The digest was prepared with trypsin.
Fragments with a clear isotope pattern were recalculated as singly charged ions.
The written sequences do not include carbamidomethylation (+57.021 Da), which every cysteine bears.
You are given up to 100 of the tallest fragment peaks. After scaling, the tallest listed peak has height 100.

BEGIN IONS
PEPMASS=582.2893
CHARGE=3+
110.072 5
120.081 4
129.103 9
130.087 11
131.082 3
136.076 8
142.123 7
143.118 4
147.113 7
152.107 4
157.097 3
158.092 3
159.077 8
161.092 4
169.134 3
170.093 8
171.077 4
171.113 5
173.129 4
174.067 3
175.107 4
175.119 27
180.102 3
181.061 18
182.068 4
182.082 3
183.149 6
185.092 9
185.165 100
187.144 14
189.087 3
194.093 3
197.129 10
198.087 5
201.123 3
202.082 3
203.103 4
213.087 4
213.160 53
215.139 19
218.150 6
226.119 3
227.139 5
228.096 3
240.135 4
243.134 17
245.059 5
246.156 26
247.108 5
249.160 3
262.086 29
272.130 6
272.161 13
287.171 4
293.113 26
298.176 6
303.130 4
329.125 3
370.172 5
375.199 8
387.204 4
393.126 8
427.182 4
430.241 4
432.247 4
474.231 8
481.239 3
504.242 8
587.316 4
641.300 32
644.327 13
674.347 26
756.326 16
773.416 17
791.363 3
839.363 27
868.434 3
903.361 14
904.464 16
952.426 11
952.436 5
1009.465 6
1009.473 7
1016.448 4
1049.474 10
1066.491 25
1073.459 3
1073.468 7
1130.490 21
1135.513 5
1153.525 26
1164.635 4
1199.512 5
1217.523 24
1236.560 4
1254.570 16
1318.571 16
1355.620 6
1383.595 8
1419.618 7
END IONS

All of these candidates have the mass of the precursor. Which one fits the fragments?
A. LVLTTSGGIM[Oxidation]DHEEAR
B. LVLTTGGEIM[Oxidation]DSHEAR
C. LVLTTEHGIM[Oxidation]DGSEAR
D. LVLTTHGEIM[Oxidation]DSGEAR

Option A, LVLTTSGGIM[Oxidation]DHEEAR.

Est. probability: 99%
Peak annotations: 110.072 (H immonium), 158.092 (y1-NH3), 175.119 (y1), 185.165 (a2), 202.082 (SGG internal), 213.160 (b2), 246.156 (y2), 303.130 (TSGG internal), 375.199 (y3), 504.242 (y4), 641.300 (y5), 756.326 (y6), 839.363 (y7-CH4SO), 903.361 (y7), 1009.473 (y9-CH4SO), 1016.448 (y8), 1066.491 (y10-CH4SO), 1073.468 (y9), 1130.490 (y10), 1153.525 (y11-CH4SO), 1199.512 (y11-H2O), 1217.523 (y11), 1254.570 (y12-CH4SO), 1318.571 (y12), 1355.620 (y13-CH4SO), 1419.618 (y13)